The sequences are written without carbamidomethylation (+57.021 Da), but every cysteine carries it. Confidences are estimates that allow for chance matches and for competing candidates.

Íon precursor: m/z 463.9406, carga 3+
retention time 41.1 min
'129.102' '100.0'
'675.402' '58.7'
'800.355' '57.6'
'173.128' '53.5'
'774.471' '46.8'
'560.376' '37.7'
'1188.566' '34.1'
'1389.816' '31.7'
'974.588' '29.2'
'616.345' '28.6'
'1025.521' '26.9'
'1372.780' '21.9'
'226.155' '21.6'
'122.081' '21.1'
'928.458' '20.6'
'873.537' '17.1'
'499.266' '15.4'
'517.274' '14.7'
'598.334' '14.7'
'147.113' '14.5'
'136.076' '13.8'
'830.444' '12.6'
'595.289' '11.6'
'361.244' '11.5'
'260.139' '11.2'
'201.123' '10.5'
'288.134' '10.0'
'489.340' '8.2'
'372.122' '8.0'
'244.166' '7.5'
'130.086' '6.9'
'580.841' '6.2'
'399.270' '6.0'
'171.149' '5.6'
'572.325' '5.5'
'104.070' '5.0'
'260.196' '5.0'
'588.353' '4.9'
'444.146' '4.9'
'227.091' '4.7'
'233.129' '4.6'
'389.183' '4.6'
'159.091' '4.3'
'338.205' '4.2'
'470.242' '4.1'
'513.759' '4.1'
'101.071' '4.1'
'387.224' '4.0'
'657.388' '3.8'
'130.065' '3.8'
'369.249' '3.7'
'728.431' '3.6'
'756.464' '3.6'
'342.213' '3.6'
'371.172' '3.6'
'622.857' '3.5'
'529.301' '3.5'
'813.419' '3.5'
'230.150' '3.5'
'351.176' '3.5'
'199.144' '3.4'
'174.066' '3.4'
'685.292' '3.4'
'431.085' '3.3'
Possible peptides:
1) KTWTVVDAKTLK, probability 0.99
Formula: C64H108N16O18; Calculated monoisotopic mass: 1388.8028 Da; Backbone bonds with an ion: 10 of 11; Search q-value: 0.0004; Source protein: X-ray repair cross-complementing protein 5 (XRCC5, P13010); Residues: 274-285; Protein's organism: Homo sapiens; Stretches of unproven order: K1-T2
Peak identities: {"129.102": "y1-H2O", "130.086": "y1-NH3", "147.113": "y1", "159.091": "immonium W", "230.150": "b2", "260.196": "y2", "338.205": "y6 2+", "361.244": "y3", "371.172": "internal TWT-H2O", "389.183": "internal TWT", "489.340": "y4", "499.266": "b4-H2O", "517.274": "b4", "560.376": "y5", "572.325": "y10-NH3 2+", "580.841": "y10 2+", "588.353": "a5", "598.334": "b5-H2O", "616.345": "b5", "657.388": "y6-H2O", "675.402": "y6", "756.464": "y7-H2O", "774.471": "y7", "813.419": "b7-NH3", "830.444": "b7", "873.537": "y8", "974.588": "y9", "1389.816": "precursor"}

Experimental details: The sample was sourced from Homo sapiens. The spectra come from peptides that were not subjected to protease digestion. Data were collected on Orbitrap Fusion Lumos.